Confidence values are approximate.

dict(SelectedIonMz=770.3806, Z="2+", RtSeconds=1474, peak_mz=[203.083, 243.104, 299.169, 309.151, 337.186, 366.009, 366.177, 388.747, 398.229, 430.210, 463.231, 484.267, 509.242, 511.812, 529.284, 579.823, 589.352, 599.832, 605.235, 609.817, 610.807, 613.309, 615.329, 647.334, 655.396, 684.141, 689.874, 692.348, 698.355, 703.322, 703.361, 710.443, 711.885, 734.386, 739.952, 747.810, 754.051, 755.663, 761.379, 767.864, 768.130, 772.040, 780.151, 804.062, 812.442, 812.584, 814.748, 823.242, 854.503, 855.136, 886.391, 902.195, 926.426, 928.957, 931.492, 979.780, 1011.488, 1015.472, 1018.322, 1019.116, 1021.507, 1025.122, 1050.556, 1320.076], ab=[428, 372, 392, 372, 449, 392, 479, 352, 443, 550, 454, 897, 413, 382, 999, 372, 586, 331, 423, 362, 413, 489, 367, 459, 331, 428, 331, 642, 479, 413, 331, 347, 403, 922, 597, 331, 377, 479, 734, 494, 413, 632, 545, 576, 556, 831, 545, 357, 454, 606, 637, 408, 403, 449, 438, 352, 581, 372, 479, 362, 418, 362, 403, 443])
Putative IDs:
1. MALNVYNGKQAPYA - high
Modified residues: none
Formula: C69H106N18O20S
Calculated monoisotopic mass: 1538.7551 Da
Precursor error: -5.5 ppm
Share of listed intensity explained: 16%
Bonds covered: 5 of 13
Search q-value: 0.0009
Source protein: Lysosomal acid phosphatase (Acp2, P24638)
Organism: Mus musculus
Order not shown by the fragments: M1-A2, L3-N4, G8-A14
Fragment annotation:
b5: 529.284
y7: 734.386
precursor-18^2+: 761.379
b6: 692.348
y9: 1011.488
b4: 430.210
b2: 203.083

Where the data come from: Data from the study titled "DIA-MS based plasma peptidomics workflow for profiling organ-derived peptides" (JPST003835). Sampled organism(s): Mus musculus. Sample details: material: cerebellum; extract: endogenous peptide extract. A protease was not used on the sample before the peptides were measured. Spectra from timsTOF HT.